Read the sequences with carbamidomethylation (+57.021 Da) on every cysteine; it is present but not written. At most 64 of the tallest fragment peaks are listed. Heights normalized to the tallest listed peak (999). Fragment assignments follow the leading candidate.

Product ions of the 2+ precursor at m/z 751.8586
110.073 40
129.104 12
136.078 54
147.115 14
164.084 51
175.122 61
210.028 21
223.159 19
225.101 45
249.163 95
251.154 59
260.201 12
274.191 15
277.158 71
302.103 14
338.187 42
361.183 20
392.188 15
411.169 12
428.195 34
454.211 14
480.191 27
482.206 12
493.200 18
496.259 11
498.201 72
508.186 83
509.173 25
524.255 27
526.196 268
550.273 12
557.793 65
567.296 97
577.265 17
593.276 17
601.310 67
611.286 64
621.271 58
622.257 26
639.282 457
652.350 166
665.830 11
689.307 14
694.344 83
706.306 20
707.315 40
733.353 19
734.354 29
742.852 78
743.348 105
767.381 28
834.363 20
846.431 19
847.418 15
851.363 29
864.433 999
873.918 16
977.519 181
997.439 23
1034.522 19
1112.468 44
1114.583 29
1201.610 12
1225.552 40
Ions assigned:
* 136.08 = immonium Y
* 175.12 = y1+
* 249.16 = a2+
* 277.16 = b2+
* 361.18 = y3+
* 577.27 = y5+
* 706.31 = y6+
* 707.32 = y6+ iso1
* 742.85 = p-NH3++
* 743.35 = p-NH3++ iso1
* 834.36 = y7+
* 997.44 = y8+
* 1112.47 = y9+
* 1225.55 = y10+
Candidate: IYLDYQETDGER isolated at M+1, probability 0.90
Modifications: none | Chemical formula: C65H96N16O25 | Theoretical neutral mass: 1500.6733 Da | Intensity explained: 16% | Cleavages seen: 8 of 11
Another precursor seems to contribute: [Gln->pyro-Glu]-QFYKADKDYGER [z=2] - y4+ 524.26, b4+ 550.27, y5+ 639.28, y6+ 767.38, b7+ 864.43

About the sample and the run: Conditions of this sample: material: bacterial cells; medium: meat simulation medium; time: exponential growth phase. The peptides result from digestion with trypsin. Instrument: Q Exactive HF-X, HCD.